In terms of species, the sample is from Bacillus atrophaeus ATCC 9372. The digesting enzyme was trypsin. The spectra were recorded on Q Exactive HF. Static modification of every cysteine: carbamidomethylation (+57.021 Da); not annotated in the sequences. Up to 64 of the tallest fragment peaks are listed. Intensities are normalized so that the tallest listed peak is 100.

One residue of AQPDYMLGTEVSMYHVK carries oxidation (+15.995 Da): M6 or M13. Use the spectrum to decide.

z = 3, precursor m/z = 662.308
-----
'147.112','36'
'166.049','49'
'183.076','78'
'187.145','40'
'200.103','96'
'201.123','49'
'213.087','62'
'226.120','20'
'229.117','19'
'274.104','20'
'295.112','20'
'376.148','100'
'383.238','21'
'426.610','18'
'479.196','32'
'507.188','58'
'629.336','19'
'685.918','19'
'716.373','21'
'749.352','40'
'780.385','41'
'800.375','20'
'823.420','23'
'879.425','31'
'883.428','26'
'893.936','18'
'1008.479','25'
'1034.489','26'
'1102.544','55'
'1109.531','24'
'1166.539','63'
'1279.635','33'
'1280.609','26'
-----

y6 at 780.385, y10 at 1166.539 and y11 at 1279.635 can be explained by M13 but not by M6. The modified residue is M13: AQPDYMLGTEVSM[Oxidation]YHVK.

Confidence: firm
Annotated peaks: y1 (147.112) | y3 (383.238) | y6 (780.385) | y7 (879.425) | y8 (1008.479) | y9 (1109.531) | y10 (1166.539) | y11 (1279.635) | b2 (200.103) | y5-CH4SO (629.336) | y6-CH4SO (716.373) | y10-CH4SO (1102.544) | b2-NH3 (183.076) | int PDY (376.148) | int PDYM (507.188)